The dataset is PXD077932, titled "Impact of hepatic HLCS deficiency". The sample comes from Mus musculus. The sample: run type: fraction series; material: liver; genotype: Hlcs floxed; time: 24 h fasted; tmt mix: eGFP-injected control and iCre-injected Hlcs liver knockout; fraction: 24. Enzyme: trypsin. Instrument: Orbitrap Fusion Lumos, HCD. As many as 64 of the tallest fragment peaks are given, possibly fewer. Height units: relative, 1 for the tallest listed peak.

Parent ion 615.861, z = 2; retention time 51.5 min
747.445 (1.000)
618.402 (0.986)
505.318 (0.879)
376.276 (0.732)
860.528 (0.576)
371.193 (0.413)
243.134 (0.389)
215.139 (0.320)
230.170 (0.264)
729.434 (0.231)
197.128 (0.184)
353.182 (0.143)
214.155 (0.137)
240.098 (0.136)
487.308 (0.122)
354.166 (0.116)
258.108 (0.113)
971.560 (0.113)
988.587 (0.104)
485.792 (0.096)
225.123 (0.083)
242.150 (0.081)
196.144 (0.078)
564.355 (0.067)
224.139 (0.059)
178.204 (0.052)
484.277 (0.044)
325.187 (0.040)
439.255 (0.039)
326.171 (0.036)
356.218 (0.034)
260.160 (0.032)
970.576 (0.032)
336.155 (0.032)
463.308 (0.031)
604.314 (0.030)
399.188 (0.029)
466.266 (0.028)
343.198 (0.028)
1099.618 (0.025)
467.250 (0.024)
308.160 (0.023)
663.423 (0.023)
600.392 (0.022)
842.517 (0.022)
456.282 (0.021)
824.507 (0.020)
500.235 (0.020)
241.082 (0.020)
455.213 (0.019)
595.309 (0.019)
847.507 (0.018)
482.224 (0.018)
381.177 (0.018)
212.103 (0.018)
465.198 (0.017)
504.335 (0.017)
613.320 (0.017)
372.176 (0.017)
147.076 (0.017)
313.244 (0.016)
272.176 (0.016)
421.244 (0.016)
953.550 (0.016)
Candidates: {"LEQLELEK[TMT6plex]": "very high"}
Chemical formula: C52[13C]4H96N11[15N]O18; Matched intensity: 88%; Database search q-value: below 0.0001; Protein match: Protein FAM107B (Fam107b, Q3TGF2); Position in protein: 91-98; Protein's organism: Mus musculus; Precursor neutral mass: 1229.707 Da; Order not shown by the fragments: L1-E2
Marked peaks:
- y1, 376.276
- y2, 505.318
- y3, 618.402
- y4, 747.445
- y5, 860.528
- y6, 988.587
- b2, 243.134
- b3, 371.193
- b4, 484.277
- b5, 613.320
- y2-H2O, 487.308
- y3-H2O, 600.392
- y4-H2O, 729.434
- y5-H2O, 842.517
- y6-H2O, 970.576
- y6-NH3, 971.560
- y6-H2O++, 485.792
- y7-H2O, 1099.618
- b2-H2O, 225.123
- b3-H2O, 353.182
- b3-NH3, 354.166
- b4-H2O, 466.266
- b4-NH3, 467.250
- b5-H2O, 595.309
- a2, 215.139
- a3, 343.198
- a4, 456.282
- int QL-CO, 214.155
- int EQ-H2O, 240.098
- int QL, 242.150
- int EQ, 258.108
- int LEL, 356.218
- int ELE, 372.176
- int EQLE, 500.235
- tag ion, 230.170